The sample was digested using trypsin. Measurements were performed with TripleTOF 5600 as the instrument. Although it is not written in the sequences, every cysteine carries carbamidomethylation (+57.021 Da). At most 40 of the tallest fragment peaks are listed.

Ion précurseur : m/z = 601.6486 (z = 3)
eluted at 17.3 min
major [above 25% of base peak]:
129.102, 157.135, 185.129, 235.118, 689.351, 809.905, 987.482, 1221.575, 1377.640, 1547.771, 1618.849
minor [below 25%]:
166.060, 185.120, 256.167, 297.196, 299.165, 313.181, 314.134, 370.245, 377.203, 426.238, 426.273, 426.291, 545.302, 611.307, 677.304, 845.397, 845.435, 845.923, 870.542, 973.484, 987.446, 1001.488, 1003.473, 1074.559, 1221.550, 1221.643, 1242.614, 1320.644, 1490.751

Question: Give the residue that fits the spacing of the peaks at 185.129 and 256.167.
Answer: The gap is 71.038, which matches alanine (A), residue mass 71.037.

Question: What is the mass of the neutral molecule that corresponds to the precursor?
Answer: The value is 1801.924 Da, the product of (m/z − 1.00728) and 3.

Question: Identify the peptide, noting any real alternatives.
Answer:
1) LAAGLGVPHPDTEPAKET | confident

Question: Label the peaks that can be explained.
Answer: a2 at 157.135 | b2 at 185.129 | int(PH) at 235.118 | b3 at 256.167 | int(PDT) at 314.134 | y3 at 377.203 | int(EPAK) at 426.238 | b5 at 426.273 | y5 at 545.302 | y16++ at 809.905 | y17++ at 845.435 | y9 at 987.446 | y11 at 1221.575 | y12 at 1320.644 | y13 at 1377.640 | y14 at 1490.751 | y15 at 1547.771

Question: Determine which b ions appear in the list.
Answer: b2, b3 and b5.

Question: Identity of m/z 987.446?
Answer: The ion at m/z 987.446 is y9, corresponding to the last 9 residues (PDTEPAKET), charge 1+.

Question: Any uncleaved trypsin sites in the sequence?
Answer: 1, after K16.

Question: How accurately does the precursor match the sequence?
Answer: m/z calculated: 601.6476. Resulting error: +1.6 ppm.